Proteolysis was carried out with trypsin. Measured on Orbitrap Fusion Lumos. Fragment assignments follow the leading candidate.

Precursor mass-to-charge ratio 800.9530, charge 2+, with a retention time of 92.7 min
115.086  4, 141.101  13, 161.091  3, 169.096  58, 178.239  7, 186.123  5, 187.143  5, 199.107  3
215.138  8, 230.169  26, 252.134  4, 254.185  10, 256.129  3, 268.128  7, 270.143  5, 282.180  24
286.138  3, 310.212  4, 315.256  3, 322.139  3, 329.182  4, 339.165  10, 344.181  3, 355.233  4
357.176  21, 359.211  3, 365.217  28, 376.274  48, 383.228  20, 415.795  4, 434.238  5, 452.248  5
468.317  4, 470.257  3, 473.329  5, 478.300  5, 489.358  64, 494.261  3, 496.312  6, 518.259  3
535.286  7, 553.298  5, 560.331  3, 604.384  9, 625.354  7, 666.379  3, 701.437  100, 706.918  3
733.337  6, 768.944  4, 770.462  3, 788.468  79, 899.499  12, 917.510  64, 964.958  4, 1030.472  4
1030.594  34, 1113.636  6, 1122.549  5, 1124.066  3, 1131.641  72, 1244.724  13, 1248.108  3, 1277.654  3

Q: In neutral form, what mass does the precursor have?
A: 1599.891 Da, found by subtracting 1.00728 from the m/z and multiplying the difference by 2.

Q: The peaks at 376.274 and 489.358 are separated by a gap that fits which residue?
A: The gap is 113.084, which matches leucine or isoleucine (L/I), residue mass 113.084.

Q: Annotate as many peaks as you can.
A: 376.274 (y1 +K[TMT6plex]), 489.358 (y2 +I), 604.384 (y3 +D), 701.437 (y4 +P), 788.468 (y5 +S), 917.510 (y6 +E), 1030.594 (y7 +L), 1131.641 (y8 +T), 1244.724 (y9 +I), 286.138 (b3 +STP), 357.176 (b4 +A), 470.257 (b5 +I), 770.462 (y5-H2O), 899.499 (y6-H2O), 1113.636 (y8-H2O), 268.128 (b3-H2O), 339.165 (b4-H2O), 452.248 (b5-H2O), 553.298 (b6-H2O), 666.379 (b7-H2O), 161.091 (a2), 329.182 (a4), 141.101 (internal PA-CO), 169.096 (internal PA), 187.143 (internal IT-CO), 199.107 (internal TP), 215.138 (internal IT), 252.134 (internal TPA-H2O), 270.143 (internal TPA), 282.180 (internal PAI), 344.181 (internal TLE), 383.228 (internal TPAI), 496.312 (internal PAITL), 625.354 (internal PAITLE), 230.169 (cleaved tag)

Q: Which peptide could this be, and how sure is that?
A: {"STPAITLESPDIK[TMT6plex]": "99%"}

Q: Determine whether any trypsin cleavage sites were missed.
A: No missed cleavages.

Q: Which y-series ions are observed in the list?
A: y1, y2, y3, y4, y5, y6, y7, y8 and y9.

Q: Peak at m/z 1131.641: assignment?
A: m/z 1131.641 is labelled y8, which refers to the last 8 residues (TLESPDIK), charge 1+.

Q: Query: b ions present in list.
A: b3, b4 and b5.